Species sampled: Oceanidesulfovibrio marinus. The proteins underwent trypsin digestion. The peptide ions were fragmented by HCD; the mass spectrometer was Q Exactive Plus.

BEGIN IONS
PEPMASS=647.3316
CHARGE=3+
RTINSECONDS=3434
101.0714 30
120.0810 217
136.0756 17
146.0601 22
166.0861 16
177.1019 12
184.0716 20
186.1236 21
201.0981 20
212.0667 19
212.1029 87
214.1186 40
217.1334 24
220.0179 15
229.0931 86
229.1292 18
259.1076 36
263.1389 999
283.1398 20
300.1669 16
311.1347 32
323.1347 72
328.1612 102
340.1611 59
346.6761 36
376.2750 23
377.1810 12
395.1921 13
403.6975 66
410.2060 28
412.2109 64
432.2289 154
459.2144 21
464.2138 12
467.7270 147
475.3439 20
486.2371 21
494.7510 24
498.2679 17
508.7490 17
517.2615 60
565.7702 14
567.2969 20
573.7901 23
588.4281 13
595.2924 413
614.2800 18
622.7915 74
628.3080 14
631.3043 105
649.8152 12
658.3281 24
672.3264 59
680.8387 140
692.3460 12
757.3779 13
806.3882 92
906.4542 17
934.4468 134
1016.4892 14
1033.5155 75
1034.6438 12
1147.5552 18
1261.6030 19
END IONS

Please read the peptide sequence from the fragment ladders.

Precursor at m/z 647.3316 and 3+, hence neutral mass 1938.973 Da.

y series, C-terminal end first, starting from the mass of water plus a proton (19.018):
y1 166.0861: +147.0683 = F
y2 263.1389: +97.0528 = P
y3 410.2060: +147.0671 = F
Intact peptide (MH+) less the final y ion: 1529.77 = a stretch that the mass alone does not identify

From a start of one proton (1.007), the b ions read from the N-terminal end:
b2 432.2289: +431.2216 = tentatively A + M, or D + S, after taking off the terminal +229.16, order unknown
b3 595.2924: +163.0635 = Y
b4 692.3460: +97.0536 = P
b5 806.3882: +114.0422 = N
b6 934.4468: +128.0586 = Q
b7 1033.5155: +99.0687 = V
b8 1147.5552: +114.0397 = N
b9 1261.6030: +114.0478 = N

Across the two ladders, b 1261.6030 to the complement of y 410.2060: 269.18 = tentatively L/I + R, order unknown

Partial sequence: (431.2216 Da)YPNQVNN(269.18 Da)FPF.

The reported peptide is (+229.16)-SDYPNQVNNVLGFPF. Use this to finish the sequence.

431.2216 Da is (+229.16)-SD, whose residues add up to 431.222.
269.18 Da is VLG, whose residues add up to 269.174.
Calculated mass 1938.968 Da; observed 1938.973 Da.

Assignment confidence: 99%
Marked peaks:
263.1389 y2
595.2924 b3
120.0810 immonium F
432.2289 b2
934.4468 b6
328.1612 internal VNN
806.3882 b5
212.1029 internal PN
229.0931 internal NN
1033.5155 b7
340.1611 internal PNQ
214.1186 internal VN
101.0714 immonium Q
410.2060 y3
186.1236 internal VN-CO
201.0981 internal NN-CO
567.2969 a3
1261.6030 b9
1147.5552 b8
906.4542 a6
136.0756 immonium Y
166.0861 y1
1016.4892 b7-NH3
692.3460 b4